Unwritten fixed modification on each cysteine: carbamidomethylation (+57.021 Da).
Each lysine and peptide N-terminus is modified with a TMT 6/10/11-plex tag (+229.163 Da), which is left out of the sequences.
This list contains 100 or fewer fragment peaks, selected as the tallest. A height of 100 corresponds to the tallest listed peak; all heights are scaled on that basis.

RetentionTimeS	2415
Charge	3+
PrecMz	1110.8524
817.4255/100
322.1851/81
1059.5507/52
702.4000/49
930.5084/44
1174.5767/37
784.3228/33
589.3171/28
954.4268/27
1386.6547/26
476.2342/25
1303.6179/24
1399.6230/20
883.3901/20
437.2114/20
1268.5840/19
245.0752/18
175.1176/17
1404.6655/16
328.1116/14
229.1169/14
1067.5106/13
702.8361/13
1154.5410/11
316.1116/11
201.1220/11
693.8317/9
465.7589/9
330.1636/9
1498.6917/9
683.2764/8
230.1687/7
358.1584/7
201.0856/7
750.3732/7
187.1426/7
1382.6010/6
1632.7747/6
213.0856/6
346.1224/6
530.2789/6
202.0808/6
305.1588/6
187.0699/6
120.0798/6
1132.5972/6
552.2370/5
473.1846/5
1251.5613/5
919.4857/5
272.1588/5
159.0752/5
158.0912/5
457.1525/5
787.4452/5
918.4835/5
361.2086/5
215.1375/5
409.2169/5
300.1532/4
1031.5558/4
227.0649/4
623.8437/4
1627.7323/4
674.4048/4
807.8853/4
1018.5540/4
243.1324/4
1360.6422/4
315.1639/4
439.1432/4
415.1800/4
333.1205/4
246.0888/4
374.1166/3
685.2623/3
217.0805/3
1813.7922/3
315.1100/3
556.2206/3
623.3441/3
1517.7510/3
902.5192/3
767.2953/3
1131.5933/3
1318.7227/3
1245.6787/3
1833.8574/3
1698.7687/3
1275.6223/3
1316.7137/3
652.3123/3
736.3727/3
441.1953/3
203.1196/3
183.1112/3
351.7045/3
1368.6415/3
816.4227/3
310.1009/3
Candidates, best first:
  MDLIDLEDETIDAEVMNSLAVTMDDFR | high, 99%
PTMs: only the fixed ones
Precursor error: -6.1 ppm
Matched intensity: 86%
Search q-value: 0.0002
Observed mass: 3329.535 Da
Residues the ladder does not order: none
Assigned peaks:
ion	m/z
b5	817.4255
y2	322.1851
b7	1059.5507
b4	702.4000
b6	930.5084
b8	1174.5767
y6	784.3228
b3	589.3171
y8	954.4268
b10-H2O	1386.6547
b2	476.2342
b9	1303.6179
y12	1399.6230
y7	883.3901
y3	437.2114
y11	1268.5840
internal ED	245.0752
y1	175.1176
b10	1404.6655
internal DET-H2O	328.1116
internal DL	229.1169
y9	1067.5106
y10	1154.5410
internal DAE	316.1116
internal SL	201.1220
internal TID	330.1636
y13	1498.6917
y5	683.2764
whole tag	230.1687
internal DLE	358.1584
internal AE	201.0856
internal TI-CO	187.1426
y12-NH3	1382.6010
b12	1632.7747
internal DET	346.1224
internal NS	202.0808
y2-NH3	305.1588
internal DA	187.0699
immonium F	120.0798
y4	552.2370
internal DLED	473.1846
y11-NH3	1251.5613
internal SLA	272.1588
internal DA-CO	159.0752
y1-NH3	158.0912
b1	361.2086
internal TI	215.1375
internal IDA	300.1532
a7	1031.5558
internal ED-H2O	227.0649
y14	1627.7323
a4	674.4048
internal LE	243.1324
internal NSL	315.1639
internal DAEV	415.1800
internal MNS	333.1205
internal MN	246.0888
internal EDE	374.1166
internal ED-CO	217.0805
y16	1813.7922
internal MNS-H2O	315.1100
b11	1517.7510
a6	902.5192
y6-NH3	767.2953
y15	1698.7687
a9	1275.6223
internal SL-H2O	183.1112

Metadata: The peptides come from proteins digested with trypsin. The data were collected using HCD fragmentation.